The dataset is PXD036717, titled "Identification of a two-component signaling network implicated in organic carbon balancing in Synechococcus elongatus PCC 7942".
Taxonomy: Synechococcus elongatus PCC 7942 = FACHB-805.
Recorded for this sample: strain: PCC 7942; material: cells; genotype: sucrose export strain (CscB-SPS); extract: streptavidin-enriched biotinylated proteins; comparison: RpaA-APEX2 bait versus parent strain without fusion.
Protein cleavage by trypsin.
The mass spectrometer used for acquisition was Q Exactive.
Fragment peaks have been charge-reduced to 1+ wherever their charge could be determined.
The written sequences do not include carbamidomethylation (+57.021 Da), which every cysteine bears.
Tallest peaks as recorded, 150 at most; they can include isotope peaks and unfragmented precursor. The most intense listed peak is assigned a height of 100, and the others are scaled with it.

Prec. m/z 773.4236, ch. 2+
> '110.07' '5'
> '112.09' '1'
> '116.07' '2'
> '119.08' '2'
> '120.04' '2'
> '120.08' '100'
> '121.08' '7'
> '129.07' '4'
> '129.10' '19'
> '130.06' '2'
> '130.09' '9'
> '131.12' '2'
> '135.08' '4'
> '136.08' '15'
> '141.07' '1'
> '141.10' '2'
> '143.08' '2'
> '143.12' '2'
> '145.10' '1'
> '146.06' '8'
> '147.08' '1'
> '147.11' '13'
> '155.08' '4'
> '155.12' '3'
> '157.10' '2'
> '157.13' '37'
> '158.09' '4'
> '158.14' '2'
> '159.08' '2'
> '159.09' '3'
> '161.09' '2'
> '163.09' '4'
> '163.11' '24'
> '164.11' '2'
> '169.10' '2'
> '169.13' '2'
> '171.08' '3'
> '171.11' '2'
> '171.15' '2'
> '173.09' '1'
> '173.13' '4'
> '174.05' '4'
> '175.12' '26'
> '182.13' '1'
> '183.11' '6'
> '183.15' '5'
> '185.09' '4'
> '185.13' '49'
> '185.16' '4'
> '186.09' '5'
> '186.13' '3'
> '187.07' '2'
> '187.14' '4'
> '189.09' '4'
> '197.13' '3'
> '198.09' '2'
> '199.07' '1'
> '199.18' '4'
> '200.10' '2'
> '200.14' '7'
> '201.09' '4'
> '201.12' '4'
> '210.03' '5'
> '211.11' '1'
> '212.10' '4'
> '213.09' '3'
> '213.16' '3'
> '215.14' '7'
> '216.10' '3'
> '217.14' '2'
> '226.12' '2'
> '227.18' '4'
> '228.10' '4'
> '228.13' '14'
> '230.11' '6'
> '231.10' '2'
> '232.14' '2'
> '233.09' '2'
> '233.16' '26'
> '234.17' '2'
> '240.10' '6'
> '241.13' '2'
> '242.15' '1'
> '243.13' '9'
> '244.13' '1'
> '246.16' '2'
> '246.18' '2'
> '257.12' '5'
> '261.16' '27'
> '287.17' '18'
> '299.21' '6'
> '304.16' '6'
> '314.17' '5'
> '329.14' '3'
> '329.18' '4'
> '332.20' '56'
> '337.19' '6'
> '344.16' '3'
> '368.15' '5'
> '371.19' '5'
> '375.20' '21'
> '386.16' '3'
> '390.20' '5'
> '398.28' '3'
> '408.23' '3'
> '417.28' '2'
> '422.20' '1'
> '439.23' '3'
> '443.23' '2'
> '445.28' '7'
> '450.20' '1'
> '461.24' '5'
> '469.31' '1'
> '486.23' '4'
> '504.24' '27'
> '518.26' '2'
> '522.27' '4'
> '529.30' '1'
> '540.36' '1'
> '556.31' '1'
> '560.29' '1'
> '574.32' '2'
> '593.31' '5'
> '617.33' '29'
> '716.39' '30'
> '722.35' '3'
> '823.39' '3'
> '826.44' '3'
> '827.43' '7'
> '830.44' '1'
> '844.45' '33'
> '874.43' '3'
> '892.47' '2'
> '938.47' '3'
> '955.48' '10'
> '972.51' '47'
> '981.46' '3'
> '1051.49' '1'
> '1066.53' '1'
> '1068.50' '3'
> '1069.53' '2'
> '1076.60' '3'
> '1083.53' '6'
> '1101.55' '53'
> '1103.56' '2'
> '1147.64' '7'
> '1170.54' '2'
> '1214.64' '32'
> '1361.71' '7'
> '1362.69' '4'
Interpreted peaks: y1 +R at 175.12 | y2 +E at 304.16 | y3 +A at 375.20 | y4 +E at 504.24 | y5 +I at 617.33 | y6 +V at 716.39 | y7 +Q at 844.45 | y8 +Q at 972.51 | y9 +E at 1101.55 | y10 +L at 1214.64 | y11 +F at 1361.71 | b2 +AL at 185.13 | b3 +F at 332.20 | b4 +L at 445.28 | b5 +E at 574.32 | b7 +QQ at 830.44 | y1-NH3 at 158.09 | y4-H2O at 486.23 | y7-H2O at 826.44 | y7-NH3 at 827.43 | y8-NH3 at 955.48 | y9-H2O at 1083.53 | b5-H2O at 556.31 | a2 at 157.13 | a4 at 417.28 | EA-CO internal at 173.09 | VI-CO internal at 185.16 | QV-CO internal at 200.14 | EA internal at 201.09 | VI internal at 213.16 | LE-CO internal at 215.14 | QV internal at 228.13 | LF-CO internal at 233.16 | LE internal at 243.13 | QQ internal at 257.12 | LF internal at 261.16 | IEA internal at 314.17 | EQQ-H2O internal at 368.15 | LEQ internal at 371.19 | EQQ internal at 386.16 | FLE internal at 390.20 | FLEQ internal at 518.26 | immonium R-NH3 at 112.09 | immonium F at 120.08 | immonium F M+1 at 121.08 | a2 M+1 at 158.14 | b2 M+1 at 186.13 | LF-CO internal M+1 at 234.17
Best hit: ALFLEQQVIEAER
ID confidence: probable, 90%
Could also be: none
Mods: none
Elemental formula: C69H112N18O22
Precursor error: +8.3 ppm
Matched intensity: 67%
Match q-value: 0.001